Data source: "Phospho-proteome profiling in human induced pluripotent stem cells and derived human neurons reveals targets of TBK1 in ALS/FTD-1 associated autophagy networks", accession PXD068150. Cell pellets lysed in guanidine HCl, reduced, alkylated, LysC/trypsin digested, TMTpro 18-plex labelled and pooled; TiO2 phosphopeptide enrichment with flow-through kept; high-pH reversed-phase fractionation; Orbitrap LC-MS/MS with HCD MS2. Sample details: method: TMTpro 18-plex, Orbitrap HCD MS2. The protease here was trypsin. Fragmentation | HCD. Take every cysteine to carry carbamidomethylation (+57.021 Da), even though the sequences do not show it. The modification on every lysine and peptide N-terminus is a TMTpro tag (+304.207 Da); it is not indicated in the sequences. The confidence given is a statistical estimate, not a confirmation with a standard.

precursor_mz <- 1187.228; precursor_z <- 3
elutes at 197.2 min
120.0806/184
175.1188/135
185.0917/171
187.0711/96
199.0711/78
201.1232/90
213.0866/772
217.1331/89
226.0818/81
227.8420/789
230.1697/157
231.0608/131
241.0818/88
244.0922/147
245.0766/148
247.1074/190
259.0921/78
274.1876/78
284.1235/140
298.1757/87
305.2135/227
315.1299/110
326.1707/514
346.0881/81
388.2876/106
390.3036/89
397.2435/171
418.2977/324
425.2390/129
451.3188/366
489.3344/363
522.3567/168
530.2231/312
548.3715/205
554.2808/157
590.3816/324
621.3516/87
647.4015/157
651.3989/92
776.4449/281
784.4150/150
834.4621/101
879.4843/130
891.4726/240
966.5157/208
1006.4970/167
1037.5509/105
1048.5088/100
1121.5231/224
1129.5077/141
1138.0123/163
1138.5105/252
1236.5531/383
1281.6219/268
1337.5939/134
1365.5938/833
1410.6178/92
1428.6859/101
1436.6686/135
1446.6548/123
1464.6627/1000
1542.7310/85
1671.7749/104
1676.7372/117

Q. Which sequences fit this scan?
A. LATGEDDDDEVPDLVENFDEASKNEAN
Match confidence: 99%

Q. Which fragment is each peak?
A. 120.08 is imm F | 185.09 is int. PD-CO | 187.07 is y2-NH3 | 213.09 is int. PD | 226.08 is int. EN-H2O | 231.06 is int. DD | 244.09 is int. EN | 245.08 is int. ED | 305.21 is intact tag | 315.13 is y3-H2O | 326.17 is int. EVP | 346.09 is int. DDD | 390.30 is a1 | 418.30 is b1 | 425.24 is int. VPDL | 489.33 is b2 | 554.28 is int. PDLVE | 590.38 is b3 | 647.40 is b4 | 776.44 is b5 | 879.48 is y5 | 891.47 is b6 | 966.52 is y6 | 1006.50 is b7 | 1037.55 is y7 | 1048.51 is y16++ | 1121.52 is b8 | 1236.55 is b9 | 1281.62 is y9 | 1337.59 is a10 | 1365.59 is b10 | 1428.69 is y10 | 1436.67 is a11 | 1446.65 is b11-H2O | 1464.66 is b11 | 1542.73 is y11 | 1671.77 is y12 | 1676.74 is b13

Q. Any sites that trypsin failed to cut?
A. 1 missed: after K23.

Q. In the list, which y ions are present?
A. y5, y6, y7, y9, y10, y11, y12 and y16.

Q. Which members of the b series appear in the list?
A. b1, b2, b3, b4, b5, b6, b7, b8, b9, b10, b11 and b13.